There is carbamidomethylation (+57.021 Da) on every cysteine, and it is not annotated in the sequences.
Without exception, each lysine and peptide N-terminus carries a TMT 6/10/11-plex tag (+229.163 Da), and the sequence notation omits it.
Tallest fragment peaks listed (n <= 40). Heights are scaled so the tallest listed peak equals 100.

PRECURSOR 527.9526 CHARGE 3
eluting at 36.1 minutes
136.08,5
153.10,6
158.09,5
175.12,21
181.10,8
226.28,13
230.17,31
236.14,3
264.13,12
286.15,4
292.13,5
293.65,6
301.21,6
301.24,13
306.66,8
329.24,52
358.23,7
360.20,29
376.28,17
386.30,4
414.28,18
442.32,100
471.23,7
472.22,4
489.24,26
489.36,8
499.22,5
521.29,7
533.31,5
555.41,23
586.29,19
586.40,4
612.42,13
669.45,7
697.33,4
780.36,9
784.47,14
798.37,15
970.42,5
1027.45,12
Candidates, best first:
  VLIGGDET[Dehydrated]PEGQR | moderate
  VLIGGDE[Dehydrated]TPEGQR | very weak
Positional isomers that this scan does not fully resolve.
From protein: UDP-glucose 6-dehydrogenase (UGDH, O60701); Organism: Homo sapiens
Annotated peaks for the first candidate: b2 442.32; b1 329.24; cleaved tag 230.17; y3 360.20; y4 489.24; b3 555.41; y1 175.12; y5 586.29; y7 798.37; b6 784.47; a1 301.24; b4 612.42; y10 1027.45; y7-H2O 780.36; T[Dehydrated]P internal 181.10; y4-H2O 471.23; b5 669.45; T[Dehydrated]P-CO internal 153.10; y5 2+ 293.65; y1-NH3 158.09; y9 970.42; y2-NH3 286.15

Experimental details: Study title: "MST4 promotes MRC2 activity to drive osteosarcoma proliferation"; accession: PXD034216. The sample derives from Homo sapiens. Experimental condition: strain: SaOS-2; material: osteosarcoma cells; tmt mix: MST4 overexpression and empty vector control, three replicates each. Proteolysis was carried out with trypsin. Setup: Orbitrap Fusion, HCD.